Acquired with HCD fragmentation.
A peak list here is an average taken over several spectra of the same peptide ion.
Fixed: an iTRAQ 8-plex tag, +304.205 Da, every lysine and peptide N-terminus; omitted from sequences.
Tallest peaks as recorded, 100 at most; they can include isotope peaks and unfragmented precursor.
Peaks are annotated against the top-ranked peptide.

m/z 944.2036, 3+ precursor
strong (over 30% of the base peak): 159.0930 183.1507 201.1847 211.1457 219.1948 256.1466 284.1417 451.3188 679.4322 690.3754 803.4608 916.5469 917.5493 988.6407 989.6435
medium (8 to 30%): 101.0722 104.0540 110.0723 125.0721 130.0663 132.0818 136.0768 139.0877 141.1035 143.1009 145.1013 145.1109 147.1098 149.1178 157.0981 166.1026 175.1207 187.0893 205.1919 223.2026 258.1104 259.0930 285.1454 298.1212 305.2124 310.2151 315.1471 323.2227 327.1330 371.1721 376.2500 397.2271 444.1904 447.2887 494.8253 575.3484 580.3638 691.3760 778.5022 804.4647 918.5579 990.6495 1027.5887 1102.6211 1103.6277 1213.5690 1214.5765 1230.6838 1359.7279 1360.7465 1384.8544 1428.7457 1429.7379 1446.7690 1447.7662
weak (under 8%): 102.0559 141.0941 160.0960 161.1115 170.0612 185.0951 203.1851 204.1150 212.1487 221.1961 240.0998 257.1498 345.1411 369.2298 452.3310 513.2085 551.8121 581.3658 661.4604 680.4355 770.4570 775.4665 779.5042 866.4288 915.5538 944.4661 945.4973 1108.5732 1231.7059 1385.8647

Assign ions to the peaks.
451.3188 (y1) | 580.3638 (y2) | 679.4322 (y3) | 778.5022 (y4) | 988.6407 (y6) | 494.8253 (y6++) | 1384.8544 (y9) | 376.2500 (b1) | 447.2887 (b2) | 575.3484 (b3) | 690.3754 (b4) | 803.4608 (b5) | 916.5469 (b6) | 1102.6211 (b7) | 1230.6838 (b8) | 1359.7279 (b9) | 1446.7690 (b10) | 1428.7457 (b10-H2O) | 775.4665 (a5) | 157.0981 (internal SP-CO) | 183.1507 (internal IP-CO) | 185.0951 (internal SP) | 211.1457 (internal IP) | 240.0998 (internal QE-H2O) | 256.1466 (internal PW-CO) | 258.1104 (internal QE) | 284.1417 (internal PW) | 310.2151 (internal PLV) | 315.1471 (internal WQ) | 327.1330 (internal QES-H2O) | 345.1411 (internal QES) | 371.1721 (internal SPW) | 397.2271 (internal PWI) | 444.1904 (internal WQE) | 101.0722 (Q immonium) | 102.0559 (E immonium) | 159.0930 (W immonium) | 305.2124 (tag ion) | 160.0960 (W immonium M+1) | 212.1487 (internal IP M+1) | 257.1498 (internal PW-CO M+1) | 285.1454 (internal PW M+1) | 581.3658 (y2 M+1) | 680.4355 (y3 M+1) | 691.3760 (b4 M+1) | 779.5042 (y4 M+1) | 804.4647 (b5 M+1) | 917.5493 (b6 M+1) | 918.5579 (b6 M+2) | 989.6435 (y6 M+1) | 990.6495 (y6 M+2) | 1103.6277 (b7 M+1) | 1231.7059 (b8 M+1) | 1360.7465 (b9 M+1) | 1385.8647 (y9 M+1) | 1429.7379 (b10-H2O M+1) | 1447.7662 (b10 M+1)

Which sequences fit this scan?
AAQDIIWQESPWIPLVVEK
Match probability: 0.99
Runners-up: none

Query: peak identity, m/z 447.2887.
m/z 447.2887 is assigned as b2, that is, the first 2 residues (AA), charge 1+.

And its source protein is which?
Glutathione-binding protein GsiB (gsiB, P75797), residues 466 to 484.

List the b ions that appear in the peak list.
b1, b2, b3, b4, b5, b6, b7, b8, b9 and b10.

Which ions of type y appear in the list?
y1, y2, y3, y4, y6 and y9.